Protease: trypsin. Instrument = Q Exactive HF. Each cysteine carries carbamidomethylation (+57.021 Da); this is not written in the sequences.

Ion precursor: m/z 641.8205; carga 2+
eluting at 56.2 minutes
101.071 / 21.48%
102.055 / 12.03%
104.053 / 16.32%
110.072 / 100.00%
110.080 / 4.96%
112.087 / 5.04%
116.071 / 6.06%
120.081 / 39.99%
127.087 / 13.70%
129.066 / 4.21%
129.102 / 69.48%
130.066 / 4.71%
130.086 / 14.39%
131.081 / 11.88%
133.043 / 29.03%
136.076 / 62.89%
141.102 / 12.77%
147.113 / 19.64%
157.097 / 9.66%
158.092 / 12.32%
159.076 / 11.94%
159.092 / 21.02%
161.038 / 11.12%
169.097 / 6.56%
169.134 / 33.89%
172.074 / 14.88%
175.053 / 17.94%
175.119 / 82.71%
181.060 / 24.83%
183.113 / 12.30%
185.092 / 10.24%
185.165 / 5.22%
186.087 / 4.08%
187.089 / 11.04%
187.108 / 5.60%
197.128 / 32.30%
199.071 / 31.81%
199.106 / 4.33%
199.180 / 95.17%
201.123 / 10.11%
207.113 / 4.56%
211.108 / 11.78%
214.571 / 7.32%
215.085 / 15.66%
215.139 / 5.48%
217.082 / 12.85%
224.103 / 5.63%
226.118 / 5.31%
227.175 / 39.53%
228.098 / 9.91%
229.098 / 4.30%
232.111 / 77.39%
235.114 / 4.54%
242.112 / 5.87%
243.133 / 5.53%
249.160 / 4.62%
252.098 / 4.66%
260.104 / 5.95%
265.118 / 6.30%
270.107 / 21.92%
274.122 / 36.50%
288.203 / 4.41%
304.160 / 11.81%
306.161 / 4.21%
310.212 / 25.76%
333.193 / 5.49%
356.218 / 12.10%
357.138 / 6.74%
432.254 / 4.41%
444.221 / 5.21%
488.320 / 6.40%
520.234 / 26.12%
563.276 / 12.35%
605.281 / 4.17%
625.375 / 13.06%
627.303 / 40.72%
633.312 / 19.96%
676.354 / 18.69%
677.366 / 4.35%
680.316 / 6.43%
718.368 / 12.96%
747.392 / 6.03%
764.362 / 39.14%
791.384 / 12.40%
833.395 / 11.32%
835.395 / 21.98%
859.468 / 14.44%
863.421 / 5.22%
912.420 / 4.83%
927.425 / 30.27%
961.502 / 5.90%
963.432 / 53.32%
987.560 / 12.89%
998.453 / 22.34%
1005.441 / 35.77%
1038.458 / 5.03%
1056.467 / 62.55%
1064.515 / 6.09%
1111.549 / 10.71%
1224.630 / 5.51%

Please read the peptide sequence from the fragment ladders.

Precursor neutral mass is 1281.626 Da (m/z 641.8205, charge state 2+).

y series, reading in from the C-terminus, initial value water plus a proton (19.018):
y1 175.119: +156.101 = R
y2 304.160: +129.041 = E
y4 520.234: +216.074 = tentatively D + T, or E + S, order unknown
y6 764.362: +244.128 = tentatively F + P, or L/I + M, order unknown
y7 927.425: +163.063 = Y
y8 1056.467: +129.042 = E
Remainder from the last y ion to MH+: 226.17 = a gap consistent with L/I + L/I

b series, read from the N-terminus, beginning at a proton (1.007):
b2 227.175: +226.168 = a gap consistent with L/I + L/I
b3 356.218: +129.043 = E

Reading, N- to C-terminus: {226.168}EY{244.128}{216.074}ER (unresolved stretches are given as masses).

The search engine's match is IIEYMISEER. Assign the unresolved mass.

226.168: II, 226.168 by calculation
244.128: MI, 244.125 by calculation
216.074: SE, 216.075 by calculation
Its calculated mass is 1281.627 Da, and the precursor gives 1281.626.

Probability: 0.99
Fragment annotation:
| m/z | ion |
|---|---|
| 175.119 | y1+ |
| 304.160 | y2+ |
| 520.234 | y4+ |
| 764.362 | y6+ |
| 927.425 | y7+ |
| 1056.467 | y8+ |
| 227.175 | b2+ |
| 356.218 | b3+ |
| 158.092 | y1-NH3+ |
| 1038.458 | y8-H2O+ |
| 199.180 | a2+ |
| 102.055 | imm. E |
| 104.053 | imm. M |
| 112.087 | imm. R-NH3 |
| 136.076 | imm. Y |